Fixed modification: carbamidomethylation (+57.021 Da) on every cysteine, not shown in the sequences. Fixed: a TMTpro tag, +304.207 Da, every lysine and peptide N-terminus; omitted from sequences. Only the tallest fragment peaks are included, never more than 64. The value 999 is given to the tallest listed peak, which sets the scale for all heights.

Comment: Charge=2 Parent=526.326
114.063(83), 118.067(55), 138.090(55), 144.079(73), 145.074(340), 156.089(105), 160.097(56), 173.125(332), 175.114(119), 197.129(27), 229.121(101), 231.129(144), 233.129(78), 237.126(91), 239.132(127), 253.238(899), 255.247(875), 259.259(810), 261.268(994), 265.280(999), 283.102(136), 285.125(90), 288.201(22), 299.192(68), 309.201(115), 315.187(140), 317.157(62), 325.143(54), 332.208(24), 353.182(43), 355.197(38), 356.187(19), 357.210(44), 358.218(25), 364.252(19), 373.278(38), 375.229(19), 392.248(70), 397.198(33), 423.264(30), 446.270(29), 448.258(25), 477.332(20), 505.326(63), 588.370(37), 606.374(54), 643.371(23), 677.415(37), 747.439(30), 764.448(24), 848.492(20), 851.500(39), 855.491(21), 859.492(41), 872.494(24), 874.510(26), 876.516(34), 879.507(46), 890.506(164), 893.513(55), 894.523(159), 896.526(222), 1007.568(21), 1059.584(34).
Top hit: SITASLR - 90%
Chemical formula: C39[13C]7H83N11[15N]2O14; Calculated monoisotopic mass: 1050.6358 Da; Matched intensity: 5%
Matched peaks:
- y2, 288.201
- y3, 375.229
- y4, 446.270
- b1, 392.248
- b2, 505.326
- b3, 606.374
- b4, 677.415
- b5, 764.448
- y6-NH3, 643.371
- b3-H2O, 588.370
- a1, 364.252
- a2, 477.332

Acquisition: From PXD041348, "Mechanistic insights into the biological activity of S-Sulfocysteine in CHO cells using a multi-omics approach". The sample is from Cricetulus griseus. Conditions of this sample: run type: fraction series; strain: CHO-K1 GS; material: cells; extract: tryptic peptides, high pH reversed-phase fraction; fraction: fraction 3. enzyme=trypsin. Instrument for these spectra: timsTOF Pro.